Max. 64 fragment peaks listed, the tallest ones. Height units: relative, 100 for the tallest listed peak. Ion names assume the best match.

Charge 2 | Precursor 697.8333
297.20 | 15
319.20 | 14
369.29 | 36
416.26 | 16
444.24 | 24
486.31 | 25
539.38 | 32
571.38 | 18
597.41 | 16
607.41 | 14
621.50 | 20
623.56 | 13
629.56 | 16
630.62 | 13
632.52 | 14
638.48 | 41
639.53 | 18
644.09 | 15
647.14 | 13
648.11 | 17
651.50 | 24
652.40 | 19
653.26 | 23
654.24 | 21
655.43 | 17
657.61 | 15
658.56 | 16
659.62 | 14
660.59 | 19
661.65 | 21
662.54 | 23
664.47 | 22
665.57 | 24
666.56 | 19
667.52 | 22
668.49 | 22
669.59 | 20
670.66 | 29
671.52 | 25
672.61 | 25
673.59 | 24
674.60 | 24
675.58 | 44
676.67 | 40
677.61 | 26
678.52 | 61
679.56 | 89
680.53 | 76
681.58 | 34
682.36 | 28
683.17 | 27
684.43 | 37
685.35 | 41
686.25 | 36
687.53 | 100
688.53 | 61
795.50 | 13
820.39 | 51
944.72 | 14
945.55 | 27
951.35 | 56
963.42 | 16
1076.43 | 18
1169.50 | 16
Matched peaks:
319.20,y3 +TAK
820.39,y8
951.35,y9 +M
297.20,b3 +[+26.0157]-VGN
444.24,b4 +F
963.42,b9
1076.43,b10 +I
486.31,y5-NH3
416.26,a4
Candidates, best first:
1) [+26.0157]-VGNFMDDSAITAK (confidence 25%)
2) anything else (confidence 75%)

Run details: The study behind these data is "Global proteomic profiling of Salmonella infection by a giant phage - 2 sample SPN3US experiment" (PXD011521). The proteins underwent trypsin digestion. Spectra were acquired on LTQ Orbitrap Velos. The fragment scans are low resolution (about ±0.5 m/z).